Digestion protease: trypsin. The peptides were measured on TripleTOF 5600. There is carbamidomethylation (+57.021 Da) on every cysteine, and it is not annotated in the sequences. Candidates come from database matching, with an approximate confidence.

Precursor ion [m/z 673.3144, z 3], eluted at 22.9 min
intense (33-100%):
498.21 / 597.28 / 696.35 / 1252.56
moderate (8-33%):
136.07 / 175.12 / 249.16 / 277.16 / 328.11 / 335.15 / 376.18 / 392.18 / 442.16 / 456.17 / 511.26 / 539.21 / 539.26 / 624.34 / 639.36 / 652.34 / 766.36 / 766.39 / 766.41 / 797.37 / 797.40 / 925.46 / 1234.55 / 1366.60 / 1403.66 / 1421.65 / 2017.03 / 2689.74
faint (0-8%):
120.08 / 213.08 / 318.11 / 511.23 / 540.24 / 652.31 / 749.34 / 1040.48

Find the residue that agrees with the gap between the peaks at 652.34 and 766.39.
With a residue mass of 114.04, asparagine (N) matches the gap of 114.05.

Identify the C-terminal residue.
That is arginine (R).

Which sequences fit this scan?
LYDFINPDDQTVVYCR
Estimated confidence: 99%
Next best: n/a

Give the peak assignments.
ion	m/z
y1	175.12
y2	335.15
y3	498.21
y4	597.28
y5	696.35
y6	797.40
y7	925.46
y8	1040.48
y10	1252.56
y11	1366.60
b2	277.16
b3	392.18
b5	652.34
b6	766.39
b12	1421.65
y10-H2O	1234.55
b6-NH3	749.34
b12-H2O	1403.66
a2	249.16
a5	624.34
internal NPDD	442.16
internal PDDQ	456.17
imm Y	136.07

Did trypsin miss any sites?
No, none.

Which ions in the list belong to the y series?
y1, y2, y3, y4, y5, y6, y7, y8, y10 and y11.

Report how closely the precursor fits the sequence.
A theoretical m/z of 673.3157 puts the error at -1.9 ppm.

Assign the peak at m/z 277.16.
m/z 277.16 is b2: the first 2 residues (LY), charge 1+.